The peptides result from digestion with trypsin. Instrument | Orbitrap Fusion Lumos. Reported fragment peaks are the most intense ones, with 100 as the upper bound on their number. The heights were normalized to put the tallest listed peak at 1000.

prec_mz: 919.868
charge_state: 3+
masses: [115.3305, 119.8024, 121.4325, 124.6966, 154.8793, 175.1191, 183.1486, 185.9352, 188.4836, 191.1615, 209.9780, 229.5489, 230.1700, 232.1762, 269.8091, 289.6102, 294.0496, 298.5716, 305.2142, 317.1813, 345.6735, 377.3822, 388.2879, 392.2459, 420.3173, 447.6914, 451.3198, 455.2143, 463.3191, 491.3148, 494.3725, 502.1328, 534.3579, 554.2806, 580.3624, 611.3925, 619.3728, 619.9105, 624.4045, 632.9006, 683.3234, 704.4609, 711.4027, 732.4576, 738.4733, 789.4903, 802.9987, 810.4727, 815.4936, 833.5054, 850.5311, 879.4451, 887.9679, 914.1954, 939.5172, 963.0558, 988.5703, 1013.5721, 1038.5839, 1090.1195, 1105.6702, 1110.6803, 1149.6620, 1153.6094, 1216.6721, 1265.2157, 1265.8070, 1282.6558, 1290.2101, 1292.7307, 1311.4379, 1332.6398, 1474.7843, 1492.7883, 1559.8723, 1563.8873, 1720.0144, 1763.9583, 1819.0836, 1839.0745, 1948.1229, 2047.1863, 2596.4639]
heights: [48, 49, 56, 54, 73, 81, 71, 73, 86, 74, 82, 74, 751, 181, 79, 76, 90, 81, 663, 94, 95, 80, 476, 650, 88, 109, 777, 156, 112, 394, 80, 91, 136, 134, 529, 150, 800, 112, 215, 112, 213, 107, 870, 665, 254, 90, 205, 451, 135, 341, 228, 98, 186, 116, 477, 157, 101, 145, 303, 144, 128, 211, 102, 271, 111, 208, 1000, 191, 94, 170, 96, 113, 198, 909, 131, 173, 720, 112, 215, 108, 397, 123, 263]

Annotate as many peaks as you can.
451.3198 is y1 +K[TMTpro] | 580.3624 is y2 +E | 711.4027 is y3 +M | 810.4727 is y4 +V | 939.5172 is y5 +E | 1038.5839 is y6 +V | 1153.6094 is y7 +D | 1282.6558 is y8 +E | 1492.7883 is y10 +PL | 963.0558 is y11 2+ +K[TMTpro] | 1013.5721 is y12 2+ +T | 392.2459 is b1 +[TMTpro]-S | 491.3148 is b2 +V | 619.3728 is b3 +Q | 732.4576 is b4 +I | 833.5054 is b5 +T | 1265.8070 is b6 +K[TMTpro] | 738.4733 is b8 2+ +PL | 802.9987 is b9 2+ +E | 1720.0144 is b10 +D | 1819.0836 is b11 +V | 1948.1229 is b12 +E | 2047.1863 is b13 +V | 1474.7843 is y10-H2O | 815.4936 is b5-H2O | 624.4045 is b6-H2O 2+ | 463.3191 is a2 | 704.4609 is a4 | 914.1954 is precursor-NH3 3+ | 455.2143 is int PLED | 534.3579 is int TK[TMTpro] | 554.2806 is int PLEDV | 683.3234 is int PLEDVE | 305.2142 is whole tag

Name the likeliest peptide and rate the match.
[TMTpro]-SVQITK[TMTpro]PLEDVEVMEK[TMTpro] (prob. 99%)

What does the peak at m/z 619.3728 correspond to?
Assignment for m/z 619.3728: b3, i.e. the first 3 residues (SVQ), charge 1+.

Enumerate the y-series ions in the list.
y1, y2, y3, y4, y5, y6, y7, y8, y10, y11 and y12.

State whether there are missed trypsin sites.
None.

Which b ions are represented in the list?
b1, b2, b3, b4, b5, b6, b8, b9, b10, b11, b12 and b13.